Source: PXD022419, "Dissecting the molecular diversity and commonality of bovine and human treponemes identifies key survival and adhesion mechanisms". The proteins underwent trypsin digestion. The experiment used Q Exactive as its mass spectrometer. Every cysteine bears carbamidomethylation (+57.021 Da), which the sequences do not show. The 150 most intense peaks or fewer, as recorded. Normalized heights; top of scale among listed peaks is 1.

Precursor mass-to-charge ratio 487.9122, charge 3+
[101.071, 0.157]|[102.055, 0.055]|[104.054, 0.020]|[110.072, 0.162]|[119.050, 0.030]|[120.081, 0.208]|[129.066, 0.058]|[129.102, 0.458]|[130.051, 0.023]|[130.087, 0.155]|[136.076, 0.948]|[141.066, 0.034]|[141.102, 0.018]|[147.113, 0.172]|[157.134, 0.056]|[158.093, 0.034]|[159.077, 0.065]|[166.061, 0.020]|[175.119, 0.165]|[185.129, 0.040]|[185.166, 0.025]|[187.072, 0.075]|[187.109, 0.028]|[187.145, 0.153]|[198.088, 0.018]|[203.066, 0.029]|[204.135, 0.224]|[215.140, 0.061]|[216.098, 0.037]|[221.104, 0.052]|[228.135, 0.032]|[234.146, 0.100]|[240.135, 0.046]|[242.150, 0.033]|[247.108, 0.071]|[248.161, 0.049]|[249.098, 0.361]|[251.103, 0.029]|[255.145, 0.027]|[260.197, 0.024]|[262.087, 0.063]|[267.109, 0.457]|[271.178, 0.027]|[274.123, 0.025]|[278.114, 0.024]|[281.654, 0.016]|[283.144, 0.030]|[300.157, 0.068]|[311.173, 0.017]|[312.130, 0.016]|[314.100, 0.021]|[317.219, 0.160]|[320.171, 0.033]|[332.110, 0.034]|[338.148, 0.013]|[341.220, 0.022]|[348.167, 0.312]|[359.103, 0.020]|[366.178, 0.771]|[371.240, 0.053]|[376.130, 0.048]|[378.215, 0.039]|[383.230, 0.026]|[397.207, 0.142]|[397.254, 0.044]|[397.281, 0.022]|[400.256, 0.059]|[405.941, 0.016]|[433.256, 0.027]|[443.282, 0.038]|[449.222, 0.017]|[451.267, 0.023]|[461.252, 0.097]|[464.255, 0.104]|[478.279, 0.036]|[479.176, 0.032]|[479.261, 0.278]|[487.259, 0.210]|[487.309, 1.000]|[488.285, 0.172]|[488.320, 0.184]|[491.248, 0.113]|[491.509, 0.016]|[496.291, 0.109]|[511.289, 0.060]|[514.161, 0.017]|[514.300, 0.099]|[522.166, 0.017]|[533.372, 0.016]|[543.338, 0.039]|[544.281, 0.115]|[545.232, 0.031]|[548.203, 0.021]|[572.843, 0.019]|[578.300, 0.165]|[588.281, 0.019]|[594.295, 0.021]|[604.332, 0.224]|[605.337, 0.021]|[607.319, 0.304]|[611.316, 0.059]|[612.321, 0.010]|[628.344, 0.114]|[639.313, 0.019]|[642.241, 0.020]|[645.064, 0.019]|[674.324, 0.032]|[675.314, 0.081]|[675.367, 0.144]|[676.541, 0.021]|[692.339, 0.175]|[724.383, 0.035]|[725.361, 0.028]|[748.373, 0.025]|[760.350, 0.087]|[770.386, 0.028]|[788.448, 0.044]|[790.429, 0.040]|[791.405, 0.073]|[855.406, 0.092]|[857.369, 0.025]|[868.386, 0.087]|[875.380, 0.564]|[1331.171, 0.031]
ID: EHVLQYNNM(ox)LGK
Probability: 99%
PTMs: oxidation on M9
Formula: C63H100N18O20S
Mass error: +4.5 ppm
Matched intensity: 52%
Bond coverage: 10 of 11
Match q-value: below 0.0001
Interpreted peaks: 101.071 -> imm(Q), 102.055 -> a1, 104.054 -> imm(M), 110.072 -> imm(H), 129.102 -> y1-H2O, 130.087 -> y1-NH3, 136.076 -> imm(Y), 147.113 -> y1, 187.109 -> y2-NH3, 204.135 -> y2, 240.135 -> b4^2, 242.150 -> internal-LQ, 249.098 -> b2-H2O, 262.087 -> internal-NM(ox), 267.109 -> b2, 278.114 -> internal-YN, 317.219 -> y3, 341.220 -> internal-VLQ, 348.167 -> b3-H2O, 366.178 -> b3, 376.130 -> internal-NNM(ox), 400.256 -> y4-CH4SO, 451.267 -> a4, 461.252 -> b4-H2O, 464.255 -> y4, 478.279 -> internal-HVLQ, 479.261 -> b4, 514.300 -> y5-CH4SO, 578.300 -> y5, 607.319 -> b5, 628.344 -> y6-CH4SO, 675.314 -> y6-NH3, 692.339 -> y6, 770.386 -> b6, 791.405 -> y7-CH4SO, 855.406 -> y7
Probable second peptide in the scan: GELALGGETK (2+), giving 187.072 -> b2, 248.161 -> y2, 300.157 -> b3, 491.248 -> y5, 604.332 -> y6, 675.367 -> y7, 788.448 -> y8